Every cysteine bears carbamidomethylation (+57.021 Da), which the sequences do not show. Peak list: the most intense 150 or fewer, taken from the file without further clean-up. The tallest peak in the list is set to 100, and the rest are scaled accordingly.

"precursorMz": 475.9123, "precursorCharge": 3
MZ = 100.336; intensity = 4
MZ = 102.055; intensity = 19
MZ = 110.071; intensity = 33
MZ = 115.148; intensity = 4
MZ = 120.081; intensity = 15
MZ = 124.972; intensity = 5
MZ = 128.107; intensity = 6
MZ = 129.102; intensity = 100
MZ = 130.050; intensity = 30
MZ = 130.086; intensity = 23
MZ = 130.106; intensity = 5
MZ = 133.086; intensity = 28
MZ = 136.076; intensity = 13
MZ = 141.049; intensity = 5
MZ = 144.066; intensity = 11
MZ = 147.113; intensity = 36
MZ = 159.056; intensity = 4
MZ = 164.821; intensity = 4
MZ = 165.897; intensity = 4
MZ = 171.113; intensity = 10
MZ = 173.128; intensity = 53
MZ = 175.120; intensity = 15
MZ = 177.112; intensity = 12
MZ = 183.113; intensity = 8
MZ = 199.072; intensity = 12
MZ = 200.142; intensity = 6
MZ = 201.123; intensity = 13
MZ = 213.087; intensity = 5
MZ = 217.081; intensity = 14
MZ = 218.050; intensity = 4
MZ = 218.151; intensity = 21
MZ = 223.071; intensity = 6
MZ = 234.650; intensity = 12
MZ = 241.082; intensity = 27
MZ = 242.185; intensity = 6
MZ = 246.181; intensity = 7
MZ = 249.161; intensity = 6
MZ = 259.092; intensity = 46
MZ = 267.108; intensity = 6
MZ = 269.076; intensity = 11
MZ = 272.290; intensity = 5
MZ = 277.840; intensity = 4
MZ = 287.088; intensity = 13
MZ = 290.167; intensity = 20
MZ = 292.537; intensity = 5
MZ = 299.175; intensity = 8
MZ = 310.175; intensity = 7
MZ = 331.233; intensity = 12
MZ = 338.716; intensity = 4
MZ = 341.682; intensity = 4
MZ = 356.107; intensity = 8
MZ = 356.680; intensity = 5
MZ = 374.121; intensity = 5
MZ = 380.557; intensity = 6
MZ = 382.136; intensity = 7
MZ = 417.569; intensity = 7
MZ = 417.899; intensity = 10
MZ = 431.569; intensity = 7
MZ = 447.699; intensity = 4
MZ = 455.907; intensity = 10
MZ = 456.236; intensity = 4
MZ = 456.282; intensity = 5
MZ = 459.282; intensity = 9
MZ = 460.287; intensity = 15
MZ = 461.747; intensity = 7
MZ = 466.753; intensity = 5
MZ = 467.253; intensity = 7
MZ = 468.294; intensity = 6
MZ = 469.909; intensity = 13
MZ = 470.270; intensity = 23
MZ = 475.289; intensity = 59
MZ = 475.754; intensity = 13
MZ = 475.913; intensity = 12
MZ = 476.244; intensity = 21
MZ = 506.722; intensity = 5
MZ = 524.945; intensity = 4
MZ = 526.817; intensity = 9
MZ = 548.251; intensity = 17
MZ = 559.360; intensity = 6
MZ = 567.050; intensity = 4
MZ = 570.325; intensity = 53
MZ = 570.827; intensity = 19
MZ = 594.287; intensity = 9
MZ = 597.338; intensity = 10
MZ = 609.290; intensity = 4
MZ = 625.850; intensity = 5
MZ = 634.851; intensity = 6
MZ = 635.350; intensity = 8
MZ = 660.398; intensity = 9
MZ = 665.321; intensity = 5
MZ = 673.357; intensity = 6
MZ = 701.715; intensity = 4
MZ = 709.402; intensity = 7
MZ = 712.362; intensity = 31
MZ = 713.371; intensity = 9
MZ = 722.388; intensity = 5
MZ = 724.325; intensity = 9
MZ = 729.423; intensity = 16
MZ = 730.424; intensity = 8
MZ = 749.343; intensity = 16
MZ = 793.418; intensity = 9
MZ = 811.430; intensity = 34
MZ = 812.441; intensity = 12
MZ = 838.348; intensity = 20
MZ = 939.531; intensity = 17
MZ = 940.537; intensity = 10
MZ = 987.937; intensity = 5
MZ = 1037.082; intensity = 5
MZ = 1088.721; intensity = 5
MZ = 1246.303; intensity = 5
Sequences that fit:
1. [Acetyl]-DESLKVDEHLAK | high, 99%
Modifications: acetylation on the N-terminus | Mass error: +0.2 ppm | Share of listed intensity explained: 57% | Species: Homo sapiens | Residues the ladder does not order: none
Ion assignments: 147.11: y1, 218.15: y2, 331.23: y3, 468.29: y4, 234.65: y4(2+), 597.34: y5, 299.18: y5(2+), 712.36: y6, 356.68: y6(2+), 811.43: y7, 939.53: y8, 470.27: y8(2+), 526.82: y9(2+), 570.33: y10(2+), 634.85: y11(2+), 287.09: b2, 374.12: b3, 548.25: b9(2+), 129.10: y1-H2O, 130.09: y1-NH3, 200.14: y2-H2O, 201.12: y2-NH3, 290.17: y5-H2O(2+), 793.42: y7-H2O, 461.75: y8-NH3(2+), 625.85: y11-H2O(2+), 269.08: b2-H2O, 356.11: b3-H2O, 130.05: a1, 259.09: a2, 469.91: parent-H2O(3+), 475.91: parent(3+), 713.37: parent(2+), 199.07: internal ES-H2O, 217.08: internal ES, 242.19: internal LK, 267.11: internal EH, 382.14: internal DEH, 456.28: internal LKVD, 102.06: Imm-E, 110.07: Imm-H, 130.11: y1-H2O isotope, 476.24: parent(3+) isotope, 570.83: y10(2+) isotope, 635.35: y11(2+) isotope, 940.54: y8 isotope

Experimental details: This sample is of Homo sapiens origin. The digestion used trypsin. Fragmentation type: HCD.